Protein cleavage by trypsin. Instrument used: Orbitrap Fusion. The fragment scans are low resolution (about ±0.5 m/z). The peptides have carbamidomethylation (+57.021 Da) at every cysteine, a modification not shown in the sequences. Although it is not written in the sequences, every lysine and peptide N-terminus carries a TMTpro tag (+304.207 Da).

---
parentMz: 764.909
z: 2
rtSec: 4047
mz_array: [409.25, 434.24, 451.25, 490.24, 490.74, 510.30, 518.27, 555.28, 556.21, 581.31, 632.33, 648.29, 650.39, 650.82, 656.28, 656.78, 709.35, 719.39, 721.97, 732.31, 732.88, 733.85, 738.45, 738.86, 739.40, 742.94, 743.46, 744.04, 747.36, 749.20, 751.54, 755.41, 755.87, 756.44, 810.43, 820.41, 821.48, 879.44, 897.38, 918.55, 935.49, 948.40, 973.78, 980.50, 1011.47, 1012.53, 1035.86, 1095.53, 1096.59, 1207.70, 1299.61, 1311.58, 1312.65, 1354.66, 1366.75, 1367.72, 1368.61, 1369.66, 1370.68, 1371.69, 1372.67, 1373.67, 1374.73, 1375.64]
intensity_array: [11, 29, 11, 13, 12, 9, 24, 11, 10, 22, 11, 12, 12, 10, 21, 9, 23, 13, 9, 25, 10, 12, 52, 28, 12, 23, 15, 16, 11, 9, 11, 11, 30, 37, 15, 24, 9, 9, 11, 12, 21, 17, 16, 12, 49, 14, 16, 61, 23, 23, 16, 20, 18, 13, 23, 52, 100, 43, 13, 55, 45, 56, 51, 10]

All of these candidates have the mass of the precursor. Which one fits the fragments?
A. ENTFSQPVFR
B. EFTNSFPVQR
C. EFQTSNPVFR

EFQTSNPVFR (C).

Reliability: very high, 99%
Fragment annotation: 434.24 [b1] | 518.27 [y4] | 581.31 [b2] | 632.33 [y5] | 709.35 [b3] | 719.39 [y6] | 755.87 [precursor-H2O²⁺] | 810.43 [b4] | 820.41 [y7] | 821.48 [y7 M+1] | 879.44 [b5-H2O] | 897.38 [b5] | 948.40 [y8] | 1011.47 [b6] | 1012.53 [b6 M+1] | 1095.53 [y9] | 1096.59 [y9 M+1] | 1207.70 [b8] | 1354.66 [b9]